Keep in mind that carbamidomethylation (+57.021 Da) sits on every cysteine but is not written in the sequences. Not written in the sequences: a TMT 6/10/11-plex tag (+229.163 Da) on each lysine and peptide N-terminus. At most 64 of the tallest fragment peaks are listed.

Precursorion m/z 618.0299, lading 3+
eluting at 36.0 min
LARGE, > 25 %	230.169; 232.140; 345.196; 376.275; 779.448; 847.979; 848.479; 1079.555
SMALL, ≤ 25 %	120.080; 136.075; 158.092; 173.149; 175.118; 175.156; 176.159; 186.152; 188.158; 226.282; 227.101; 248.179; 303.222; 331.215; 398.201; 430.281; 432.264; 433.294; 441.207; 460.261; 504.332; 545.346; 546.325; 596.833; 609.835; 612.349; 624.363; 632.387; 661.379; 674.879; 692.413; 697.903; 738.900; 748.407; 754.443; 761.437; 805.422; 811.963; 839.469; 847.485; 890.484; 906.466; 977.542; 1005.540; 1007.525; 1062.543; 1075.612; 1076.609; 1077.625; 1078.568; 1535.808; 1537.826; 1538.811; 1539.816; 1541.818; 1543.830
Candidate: DIFKEEQQK (confidence 99%)
Chemical formula: C75[13C]12H141N16[15N]3O24; Explained intensity: 28%; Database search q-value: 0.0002; From protein: Glycerol-3-phosphate acyltransferase 3 (GPAT3, Q53EU6); Location: 413-421; Precursor neutral mass: 1851.068 Da
Ion assignments: y1+ at 376.275; y2+ at 504.332; y3+ at 632.387; y4+ at 761.437; y5+ at 890.484; y6++ at 624.363; y7++ at 697.903; y8++ at 754.443; b1+ at 345.196; b5++ at 546.325; b7++ at 674.879; b8++ at 738.900; a2+ at 430.281; p-NH3+++ at 612.349; Imm-F at 120.080; tag ion at 230.169

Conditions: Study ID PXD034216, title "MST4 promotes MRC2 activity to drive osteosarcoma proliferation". Biological source: Homo sapiens. Recorded for this sample: strain: SaOS-2; material: osteosarcoma cells; tmt mix: MST4 overexpression and empty vector control, three replicates each. The peptides come from proteins digested with trypsin. Instrument used: Orbitrap Fusion. Fragmentation used: HCD.